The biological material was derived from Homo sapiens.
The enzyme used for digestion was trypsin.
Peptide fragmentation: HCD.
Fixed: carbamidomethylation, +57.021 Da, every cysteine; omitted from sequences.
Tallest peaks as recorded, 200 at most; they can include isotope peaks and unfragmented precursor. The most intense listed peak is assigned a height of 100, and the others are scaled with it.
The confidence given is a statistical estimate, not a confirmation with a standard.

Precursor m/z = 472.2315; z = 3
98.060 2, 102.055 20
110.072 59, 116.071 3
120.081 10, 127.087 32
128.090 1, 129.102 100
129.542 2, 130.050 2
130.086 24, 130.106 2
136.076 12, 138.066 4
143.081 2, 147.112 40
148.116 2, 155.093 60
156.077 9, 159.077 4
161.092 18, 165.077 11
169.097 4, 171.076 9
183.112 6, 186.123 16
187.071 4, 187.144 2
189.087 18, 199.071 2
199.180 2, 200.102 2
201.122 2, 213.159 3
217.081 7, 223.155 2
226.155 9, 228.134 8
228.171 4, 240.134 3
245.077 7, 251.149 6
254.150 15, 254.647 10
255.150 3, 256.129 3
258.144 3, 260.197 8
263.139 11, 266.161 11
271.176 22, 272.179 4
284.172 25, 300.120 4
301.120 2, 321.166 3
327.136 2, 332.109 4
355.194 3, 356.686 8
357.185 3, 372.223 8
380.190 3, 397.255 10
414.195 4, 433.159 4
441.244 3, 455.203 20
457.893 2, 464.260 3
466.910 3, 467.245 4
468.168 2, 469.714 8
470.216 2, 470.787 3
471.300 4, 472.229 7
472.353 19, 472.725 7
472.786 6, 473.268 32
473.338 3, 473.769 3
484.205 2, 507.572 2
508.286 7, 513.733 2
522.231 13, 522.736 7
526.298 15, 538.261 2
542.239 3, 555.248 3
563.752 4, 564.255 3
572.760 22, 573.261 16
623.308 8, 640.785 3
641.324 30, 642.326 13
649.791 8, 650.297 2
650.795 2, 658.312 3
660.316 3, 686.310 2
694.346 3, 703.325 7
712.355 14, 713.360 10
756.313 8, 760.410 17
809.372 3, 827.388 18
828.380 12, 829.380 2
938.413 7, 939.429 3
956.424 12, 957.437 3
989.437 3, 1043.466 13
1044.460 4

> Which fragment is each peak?
147.11 [y1], 284.17 [y2], 397.26 [y3], 526.30 [y4], 641.32 [y5], 321.17 [y5 2+], 712.36 [y6], 356.69 [y6 2+], 827.39 [y7], 414.20 [y7 2+], 956.42 [y8], 1043.47 [y9], 522.23 [y9 2+], 572.76 [y10 2+], 143.08 [b1], 271.18 [b2], 372.22 [b3], 703.33 [b6], 129.10 [y1-H2O], 130.09 [y1-NH3], 266.16 [y2-H2O], 508.29 [y4-H2O], 254.65 [y4-H2O 2+], 623.31 [y5-H2O], 694.35 [y6-H2O], 809.37 [y7-H2O], 938.41 [y8-H2O], 469.71 [y8-H2O 2+], 563.75 [y10-H2O 2+], 254.15 [b2-NH3], 127.09 [b2-H2O 2+], 355.19 [b3-NH3], 441.24 [b4-H2O], 472.23 [prec 3+], 159.08 [DA-CO internal], 161.09 [TS-CO internal], 171.08 [TS-H2O internal], 187.07 [DA internal], 189.09 [TS internal], 199.07 [SE-H2O internal], 217.08 [SE internal], 223.16 [LH-CO internal], 245.08 [ED internal], 251.15 [LH internal], 332.11 [SED internal], 380.19 [ELH internal], 433.16 [TSED internal], 102.06 [imm(E)], 110.07 [imm(H)], 148.12 [y1 isotope], 255.15 [y4-H2O 2+ isotope], 272.18 [b2 isotope], 357.19 [y6 2+ isotope], 470.22 [y8-H2O 2+ isotope], 522.74 [y9 2+ isotope], 564.26 [y10-H2O 2+ isotope], 573.26 [y10 2+ isotope], 642.33 [y5 isotope], 713.36 [y6 isotope]

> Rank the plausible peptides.
[Carbamyl]-VKTSEDADELHK
ID confidence: 0.99

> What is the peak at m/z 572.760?
m/z 572.760: y10 2+, the last 10 residues (TSEDADELHK), charge 2+.